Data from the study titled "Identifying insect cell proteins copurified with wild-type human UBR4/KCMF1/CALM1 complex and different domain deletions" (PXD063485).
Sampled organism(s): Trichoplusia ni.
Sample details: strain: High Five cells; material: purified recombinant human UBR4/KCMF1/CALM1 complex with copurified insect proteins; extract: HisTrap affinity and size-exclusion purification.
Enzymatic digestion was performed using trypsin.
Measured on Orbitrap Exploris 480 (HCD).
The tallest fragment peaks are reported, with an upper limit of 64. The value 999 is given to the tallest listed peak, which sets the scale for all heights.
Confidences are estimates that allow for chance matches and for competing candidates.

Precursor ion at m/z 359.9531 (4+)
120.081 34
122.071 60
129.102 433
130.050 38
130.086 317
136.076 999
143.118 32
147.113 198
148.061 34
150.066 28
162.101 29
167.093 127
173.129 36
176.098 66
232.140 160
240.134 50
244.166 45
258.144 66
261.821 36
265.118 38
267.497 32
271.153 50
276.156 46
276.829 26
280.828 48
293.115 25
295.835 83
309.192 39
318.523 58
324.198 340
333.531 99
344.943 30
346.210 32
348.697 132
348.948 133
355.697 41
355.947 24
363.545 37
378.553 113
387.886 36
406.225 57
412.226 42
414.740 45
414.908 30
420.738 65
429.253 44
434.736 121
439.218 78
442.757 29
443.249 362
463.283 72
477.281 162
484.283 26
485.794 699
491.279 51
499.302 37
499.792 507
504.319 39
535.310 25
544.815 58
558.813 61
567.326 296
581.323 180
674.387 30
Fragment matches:
mz,ion
147.113,y1
276.156,y2
439.218,y3
414.908,y10+++
176.098,b2++
535.310,b4
346.210,b5++
414.740,b6++
276.829,b6+++
443.249,b7++
295.835,b7+++
499.792,b8++
333.531,b8+++
581.323,b9++
387.886,b9+++
129.102,y1-H2O
130.086,y1-NH3
258.144,y2-H2O
674.387,b5-NH3
406.225,b6-NH3++
434.736,b7-NH3++
491.279,b8-NH3++
167.093,a1
355.697,parent-NH3++++
265.118,YE-CO internal
293.115,YE internal
136.076,immonium Y
355.947,parent-NH3++++ isotope
Possible peptides:
- H[Carbamidomethyl]RLARHGLYEK - 45%
- [Carbamidomethyl]-HRLARHGLYEK - 40%
Protein: 40S ribosomal protein S24 (LOC113494829, A0A7E5VLP1) | Protein's organism: Trichoplusia ni